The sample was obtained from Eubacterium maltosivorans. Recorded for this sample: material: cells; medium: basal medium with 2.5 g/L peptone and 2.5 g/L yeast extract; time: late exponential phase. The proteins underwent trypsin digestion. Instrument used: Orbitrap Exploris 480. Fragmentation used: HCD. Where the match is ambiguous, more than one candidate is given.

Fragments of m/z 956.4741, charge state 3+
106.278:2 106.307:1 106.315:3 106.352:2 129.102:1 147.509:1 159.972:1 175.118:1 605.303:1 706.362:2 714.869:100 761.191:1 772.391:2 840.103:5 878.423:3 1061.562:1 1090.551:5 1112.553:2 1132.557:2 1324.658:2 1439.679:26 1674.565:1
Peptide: SFDVRPPALEPDDPRNPQLQEQYR (prob. 0.60)
Measured neutral mass: 2866.400 Da
Identified fragments:
714.869,y11^2+
1439.679,b13
840.103,y21^3+
878.423,y14^2+
1324.658,b12
706.362,y11-NH3^2+
605.303,b5
175.118,y1